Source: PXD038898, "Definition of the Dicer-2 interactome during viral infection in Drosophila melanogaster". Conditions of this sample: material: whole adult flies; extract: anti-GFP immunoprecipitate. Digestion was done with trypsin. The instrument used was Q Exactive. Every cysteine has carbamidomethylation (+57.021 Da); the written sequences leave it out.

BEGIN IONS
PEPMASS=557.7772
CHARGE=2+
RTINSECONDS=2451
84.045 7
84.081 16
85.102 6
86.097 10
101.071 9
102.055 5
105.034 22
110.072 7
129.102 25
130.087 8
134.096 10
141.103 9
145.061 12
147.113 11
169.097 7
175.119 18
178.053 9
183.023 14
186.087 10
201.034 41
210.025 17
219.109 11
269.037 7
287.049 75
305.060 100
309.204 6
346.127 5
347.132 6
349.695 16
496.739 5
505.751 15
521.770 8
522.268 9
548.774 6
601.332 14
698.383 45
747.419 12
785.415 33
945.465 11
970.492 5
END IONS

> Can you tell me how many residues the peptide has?
It has 11 residues.

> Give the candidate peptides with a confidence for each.
1. SGGQSPPSLER (confidence 99%)

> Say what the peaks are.
E-H2O immonium: 84.045
L/I immonium: 86.097
Q immonium: 101.071
E immonium: 102.055
b2: 145.061
y1: 175.119
y6²⁺: 349.695
y10-NH3²⁺: 505.751
precursor-H2O²⁺: 548.774
y5: 601.332
y6: 698.383
y7: 785.415
y9: 970.492

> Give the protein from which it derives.
Fatty acid synthase (FASN2, M9PB21), residues 1121 to 1131.